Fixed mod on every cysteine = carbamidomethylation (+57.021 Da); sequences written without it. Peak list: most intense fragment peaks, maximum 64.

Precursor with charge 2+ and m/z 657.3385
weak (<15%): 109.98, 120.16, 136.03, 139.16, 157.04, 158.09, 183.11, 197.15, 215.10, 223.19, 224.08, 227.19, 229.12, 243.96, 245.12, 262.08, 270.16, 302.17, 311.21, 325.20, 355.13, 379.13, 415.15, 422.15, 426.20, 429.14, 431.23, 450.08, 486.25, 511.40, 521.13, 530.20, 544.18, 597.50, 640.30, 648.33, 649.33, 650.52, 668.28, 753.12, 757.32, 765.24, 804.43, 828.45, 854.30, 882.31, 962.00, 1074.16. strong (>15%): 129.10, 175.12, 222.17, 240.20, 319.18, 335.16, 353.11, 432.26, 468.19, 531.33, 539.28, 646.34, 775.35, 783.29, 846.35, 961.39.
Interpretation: (-17.03)-QKLDAEDVIGSR
How sure: 0.99
Alternative assignments: -
PTMs: cyclisation to pyroglutamate on the N-terminus; Chemical formula: C55H92N16O21; Explained intensity: 78%; Cleavages seen: 10 of 11; Observed mass: 1312.662 Da; Order not fixed by the main ion series: Q1-K2
Fragment annotation: 846.35 is y8+ | 775.35 is y7+ | 240.20 is b2+ | 531.33 is y5+ | 646.34 is y6+ | 353.11 is b3+ | 961.39 is y9+ | 319.18 is y3+ | 432.26 is y4+ | 335.16 is b3-H2O+ | 468.19 is b4+ | 222.17 is b2-H2O+ | 175.12 is y1+ | 539.28 is b5+ | 783.29 is b7+ | 325.20 is a3+ | 302.17 is y3-NH3+ | 415.15 is y4-NH3+ | 262.08 is y2+ | 882.31 is b8+ | 668.28 is b6+ | 757.32 is y7-H2O+ | 765.24 is b7-H2O+ | 648.33 is p-H2O++ | 640.30 is a6+ | 828.45 is y8-H2O+ | 158.09 is y1-NH3+ | 245.12 is y2-NH3+ | 157.04 is y1-H2O+

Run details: Protein cleavage by trypsin. Mass spectrometer: Orbitrap Fusion Lumos. Fragment m/z values are accurate only to about 0.5.